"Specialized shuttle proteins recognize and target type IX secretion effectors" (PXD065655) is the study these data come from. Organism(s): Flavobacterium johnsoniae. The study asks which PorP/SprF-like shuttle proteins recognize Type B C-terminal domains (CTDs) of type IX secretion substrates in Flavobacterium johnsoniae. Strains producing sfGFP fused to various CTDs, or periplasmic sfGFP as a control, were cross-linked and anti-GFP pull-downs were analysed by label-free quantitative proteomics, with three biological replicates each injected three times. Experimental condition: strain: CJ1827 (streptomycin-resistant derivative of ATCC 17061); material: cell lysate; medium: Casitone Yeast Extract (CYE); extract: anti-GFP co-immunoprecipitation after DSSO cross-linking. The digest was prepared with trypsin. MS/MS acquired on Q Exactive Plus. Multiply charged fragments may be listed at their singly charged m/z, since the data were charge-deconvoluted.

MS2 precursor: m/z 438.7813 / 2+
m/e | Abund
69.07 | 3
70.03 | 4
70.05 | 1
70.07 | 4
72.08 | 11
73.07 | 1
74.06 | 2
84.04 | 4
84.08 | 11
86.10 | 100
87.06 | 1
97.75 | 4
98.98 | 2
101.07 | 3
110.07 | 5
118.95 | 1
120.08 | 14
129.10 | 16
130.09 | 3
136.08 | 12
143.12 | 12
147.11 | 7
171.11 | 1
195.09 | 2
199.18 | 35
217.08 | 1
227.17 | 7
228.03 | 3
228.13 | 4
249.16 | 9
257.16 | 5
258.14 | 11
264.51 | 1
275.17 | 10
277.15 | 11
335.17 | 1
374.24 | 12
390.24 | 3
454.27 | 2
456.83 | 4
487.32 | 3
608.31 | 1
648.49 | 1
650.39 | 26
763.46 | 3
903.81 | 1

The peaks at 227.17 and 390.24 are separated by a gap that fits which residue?
The gap equals 163.07 and corresponds to tyrosine (Y), which has a residue mass of 163.06.

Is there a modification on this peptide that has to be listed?
No, none.

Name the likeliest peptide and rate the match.
LLYIVQK (99%)

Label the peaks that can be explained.
y1 at 147.11 | y2 at 275.17 | y3 at 374.24 | y4 at 487.32 | y5 at 650.39 | y6 at 763.46 | b2 at 227.17 | b3 at 390.24 | y1-H2O at 129.10 | y1-NH3 at 130.09 | y2-H2O at 257.16 | y2-NH3 at 258.14 | a2 at 199.18 | int(VQ) at 228.13 | int(LY-CO) at 249.16 | int(LY) at 277.15 | V immonium at 72.08 | Q-NH3 immonium at 84.04 | K-NH3 immonium at 84.08 | L/I immonium at 86.10 | Q immonium at 101.07 | Y immonium at 136.08

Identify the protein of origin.
T9SS type A sorting domain-containing protein (Fjoh_3108, A5FF99), residues 236 to 242.

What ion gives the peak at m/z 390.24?
The peak at m/z 390.24 is the ion b3, which here means the first 3 residues (LLY), charge 1+.

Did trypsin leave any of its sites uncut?
None.

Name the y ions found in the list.
y1, y2, y3, y4, y5 and y6.